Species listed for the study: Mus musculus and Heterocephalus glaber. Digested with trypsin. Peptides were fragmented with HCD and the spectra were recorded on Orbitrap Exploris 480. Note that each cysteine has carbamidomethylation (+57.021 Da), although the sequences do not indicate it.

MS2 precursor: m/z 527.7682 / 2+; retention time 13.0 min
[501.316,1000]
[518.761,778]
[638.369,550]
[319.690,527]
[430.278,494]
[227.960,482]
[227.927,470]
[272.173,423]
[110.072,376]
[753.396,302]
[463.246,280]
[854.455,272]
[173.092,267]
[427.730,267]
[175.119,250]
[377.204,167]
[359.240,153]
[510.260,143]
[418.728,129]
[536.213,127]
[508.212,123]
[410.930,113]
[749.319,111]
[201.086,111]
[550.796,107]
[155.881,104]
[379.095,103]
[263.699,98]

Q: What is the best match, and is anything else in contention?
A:
1) EATDHAAALR (0.99)

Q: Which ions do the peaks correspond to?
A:
110.072	immonium H
173.092	a2
175.119	y1
201.086	b2
319.690	y6 2+
359.240	y3
377.204	y7 2+
418.728	y8-H2O 2+
427.730	y8 2+
430.278	y4
463.246	y9 2+
501.316	y5
518.761	prec-H2O 2+
536.213	b5-H2O
638.369	y6
749.319	b8-H2O
753.396	y7
854.455	y8